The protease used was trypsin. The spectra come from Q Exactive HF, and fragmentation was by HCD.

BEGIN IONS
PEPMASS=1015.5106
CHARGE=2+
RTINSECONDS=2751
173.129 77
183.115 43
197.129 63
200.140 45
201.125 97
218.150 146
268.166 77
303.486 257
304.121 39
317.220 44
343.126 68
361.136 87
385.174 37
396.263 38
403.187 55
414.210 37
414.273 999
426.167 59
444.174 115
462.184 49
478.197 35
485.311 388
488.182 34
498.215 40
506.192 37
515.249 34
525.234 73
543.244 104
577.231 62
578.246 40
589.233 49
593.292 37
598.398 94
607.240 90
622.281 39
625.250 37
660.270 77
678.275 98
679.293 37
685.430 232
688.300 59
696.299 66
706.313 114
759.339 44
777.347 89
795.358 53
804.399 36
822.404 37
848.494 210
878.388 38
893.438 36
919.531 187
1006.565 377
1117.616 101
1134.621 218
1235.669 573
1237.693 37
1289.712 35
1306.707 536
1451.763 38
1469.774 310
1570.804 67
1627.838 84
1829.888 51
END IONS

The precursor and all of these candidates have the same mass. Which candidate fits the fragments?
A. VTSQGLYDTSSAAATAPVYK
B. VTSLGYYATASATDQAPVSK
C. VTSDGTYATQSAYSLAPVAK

Choose C, VTSDGTYATQSAYSLAPVAK. Compare the matched b and y ions: 2 for A, 2 for B and 19 for C.

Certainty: very high
Fragment assignments: 414.273 = y(4) | 1235.669 = y(12) | 1306.707 = y(13) | 485.311 = y(5) | 1006.565 = y(10) | 1469.774 = y(14) | 685.430 = y(7) | 1134.621 = y(11) | 848.494 = y(8) | 919.531 = y(9) | 218.150 = y(2) | 706.313 = b(7)-H2O | 543.244 = b(6)-H2O | 201.125 = b(2) | 598.398 = y(6) | 777.347 = b(8)-H2O | 361.136 = int TSDG | 1627.838 = y(16) | 268.166 = int APV | 173.129 = a(2) | 1570.804 = y(15) | 197.129 = int PV | 403.187 = b(4) | 795.358 = b(8) | 1829.888 = y(18) | 200.140 = y(2)-H2O | 317.220 = y(3) | 183.115 = b(2)-H2O | 396.263 = y(4)-H2O | 878.388 = b(9)-H2O | 1451.763 = y(14)-H2O | 385.174 = b(4)-H2O